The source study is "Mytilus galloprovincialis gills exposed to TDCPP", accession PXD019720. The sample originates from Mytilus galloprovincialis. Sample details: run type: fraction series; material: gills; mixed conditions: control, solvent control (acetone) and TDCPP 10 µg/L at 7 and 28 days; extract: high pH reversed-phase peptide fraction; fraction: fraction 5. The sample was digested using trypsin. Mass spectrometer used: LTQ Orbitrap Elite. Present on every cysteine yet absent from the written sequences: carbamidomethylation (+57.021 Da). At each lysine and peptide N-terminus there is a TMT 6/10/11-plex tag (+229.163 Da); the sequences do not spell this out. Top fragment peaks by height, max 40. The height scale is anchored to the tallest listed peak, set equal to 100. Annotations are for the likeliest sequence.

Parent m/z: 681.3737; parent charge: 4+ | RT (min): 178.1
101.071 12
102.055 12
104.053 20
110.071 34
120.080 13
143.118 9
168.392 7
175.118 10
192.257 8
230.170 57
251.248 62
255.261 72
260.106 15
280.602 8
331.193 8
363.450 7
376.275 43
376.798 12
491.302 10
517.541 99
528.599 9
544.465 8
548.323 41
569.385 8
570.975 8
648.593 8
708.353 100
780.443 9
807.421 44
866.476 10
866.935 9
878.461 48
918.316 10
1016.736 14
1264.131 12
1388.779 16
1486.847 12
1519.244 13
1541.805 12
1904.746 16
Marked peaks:
376.275	y1 +K
491.302	y2 +D
548.323	y3 +G
708.353	y4 +C
807.421	y5 +V
878.461	y6 +A
1486.847	b10
101.071	imm. Q
102.055	imm. E
104.053	imm. M
230.170	whole tag
Sequence: DKTEGLLDGVMQVAVCGDK
Assignment confidence: high
Alternatives: nothing close
Chemical formula: C108[13C]12H203N26[15N]3O37S2
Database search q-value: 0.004
Protein match: Integrin beta (MGAL_10B063818, A0A8B6D8N2)
Position in protein: 423-441
Species: Mytilus galloprovincialis
Observed mass: 2721.466 Da